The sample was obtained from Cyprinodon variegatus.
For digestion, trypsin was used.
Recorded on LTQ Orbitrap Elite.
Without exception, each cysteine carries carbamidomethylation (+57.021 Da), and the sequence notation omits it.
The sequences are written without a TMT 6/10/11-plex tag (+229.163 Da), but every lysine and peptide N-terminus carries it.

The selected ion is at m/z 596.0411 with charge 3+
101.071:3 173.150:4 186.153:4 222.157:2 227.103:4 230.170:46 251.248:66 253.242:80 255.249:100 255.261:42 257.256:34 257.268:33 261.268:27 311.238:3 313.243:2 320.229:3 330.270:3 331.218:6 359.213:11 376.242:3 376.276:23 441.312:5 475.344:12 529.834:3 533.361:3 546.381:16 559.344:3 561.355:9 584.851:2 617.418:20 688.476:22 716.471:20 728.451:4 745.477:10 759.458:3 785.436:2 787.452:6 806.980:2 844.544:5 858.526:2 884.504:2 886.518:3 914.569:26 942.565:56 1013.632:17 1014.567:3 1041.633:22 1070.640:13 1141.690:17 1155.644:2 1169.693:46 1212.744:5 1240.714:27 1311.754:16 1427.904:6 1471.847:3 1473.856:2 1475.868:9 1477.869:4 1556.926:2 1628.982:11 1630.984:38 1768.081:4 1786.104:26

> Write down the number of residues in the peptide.
It contains 10 residues.

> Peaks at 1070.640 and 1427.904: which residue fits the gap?
The step is 357.264; lysine (K) with a TMT 6/10/11-plex tag has residue mass 357.258 and matches it.

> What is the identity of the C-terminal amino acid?
K, lysine.

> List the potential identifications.
EKPEVQAAVK
Chance of being right: 99%

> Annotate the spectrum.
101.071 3 Imm-Q
173.150 4 unknown
186.153 4 unknown
222.157 2 unknown
227.103 4 unknown
230.170 46 tag ion
251.248 66 unknown
253.242 80 unknown
255.249 100 unknown
255.261 42 unknown
257.256 34 unknown
257.268 33 unknown
261.268 27 unknown
311.238 3 unknown
313.243 2 unknown
320.229 3 unknown
330.270 3 unknown
331.218 6 a1+
359.213 11 b1+
376.242 3 unknown
376.276 23 y1+
441.312 5 unknown
475.344 12 y2+
529.834 3 unknown
533.361 3 unknown
546.381 16 y3+
559.344 3 unknown
561.355 9 unknown
584.851 2 unknown
617.418 20 y4+
688.476 22 a2+
716.471 20 b2+
728.451 4 y5-NH3+
745.477 10 y5+
759.458 3 unknown
785.436 2 unknown
787.452 6 unknown
806.980 2 unknown
844.544 5 y6+
858.526 2 unknown
884.504 2 unknown
886.518 3 unknown
914.569 26 a4+
942.565 56 b4+
1013.632 17 unknown
1014.567 3 unknown
1041.633 22 b5+
1070.640 13 y8+
1141.690 17 a6+
1155.644 2 unknown
1169.693 46 b6+
1212.744 5 unknown
1240.714 27 unknown
1311.754 16 unknown
1427.904 6 y9+
1471.847 3 unknown
1473.856 2 unknown
1475.868 9 unknown
1477.869 4 unknown
1556.926 2 unknown
1628.982 11 unknown
1630.984 38 unknown
1768.081 4 unknown
1786.104 26 prec+

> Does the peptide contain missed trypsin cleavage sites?
Missed cleavages: none.

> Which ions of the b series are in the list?
b1, b2, b4, b5 and b6.

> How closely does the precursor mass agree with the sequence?
Taking 596.0396 as the calculated m/z, the error equals +2.6 ppm.